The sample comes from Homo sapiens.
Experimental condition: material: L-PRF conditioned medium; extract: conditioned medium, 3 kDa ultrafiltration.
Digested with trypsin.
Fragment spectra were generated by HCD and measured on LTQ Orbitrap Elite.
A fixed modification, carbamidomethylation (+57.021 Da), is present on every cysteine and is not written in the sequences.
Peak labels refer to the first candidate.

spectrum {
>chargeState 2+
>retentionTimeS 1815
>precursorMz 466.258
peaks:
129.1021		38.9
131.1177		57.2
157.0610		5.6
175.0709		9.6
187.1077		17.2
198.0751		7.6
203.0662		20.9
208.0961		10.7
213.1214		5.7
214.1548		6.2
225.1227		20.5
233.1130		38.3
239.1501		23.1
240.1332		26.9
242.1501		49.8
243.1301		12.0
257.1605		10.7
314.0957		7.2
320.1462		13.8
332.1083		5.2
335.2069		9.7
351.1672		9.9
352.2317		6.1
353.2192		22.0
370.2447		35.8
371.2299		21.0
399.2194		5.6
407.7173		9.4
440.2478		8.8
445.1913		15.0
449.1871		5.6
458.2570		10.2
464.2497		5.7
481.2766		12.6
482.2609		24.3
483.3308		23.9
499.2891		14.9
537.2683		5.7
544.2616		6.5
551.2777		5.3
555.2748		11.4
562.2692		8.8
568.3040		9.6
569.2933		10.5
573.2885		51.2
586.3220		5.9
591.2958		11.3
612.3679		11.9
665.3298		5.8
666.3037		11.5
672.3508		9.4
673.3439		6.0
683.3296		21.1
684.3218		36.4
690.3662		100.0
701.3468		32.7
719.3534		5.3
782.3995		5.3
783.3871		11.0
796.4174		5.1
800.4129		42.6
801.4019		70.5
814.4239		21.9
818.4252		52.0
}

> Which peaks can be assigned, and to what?
690.3662 = y6+, 801.4019 = y7-NH3+, 818.4252 = y7+, 242.1501 = b2+, 800.4129 = y7-H2O+, 233.1130 = y2+, 370.2447 = b3+, 483.3308 = b4+, 353.2192 = b3-NH3+, 814.4239 = b7+, 371.2299 = internal-KLE, 203.0662 = internal-SD, 225.1227 = b2-NH3+, 445.1913 = internal-LESD, 499.2891 = internal-QKLE, 320.1462 = y3+, 612.3679 = b5+, 257.1605 = internal-QK, 458.2570 = internal-KLES, 175.0709 = internal-SD-CO, 407.7173 = b7++, 672.3508 = y6-H2O+, 562.2692 = y5+, 314.0957 = internal-ESD-H2O, 544.2616 = y5-H2O+, 214.1548 = a2+, 352.2317 = b3-H2O+, 673.3439 = y6-NH3+, 449.1871 = y4+, 332.1083 = internal-ESD, 796.4174 = b7-H2O+

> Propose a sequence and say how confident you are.
IQKLESDV [almost certain]

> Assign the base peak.
Ion: y6+. m/z: 690.3662. Corresponds to the last 6 residues (KLESDV), charge 1+.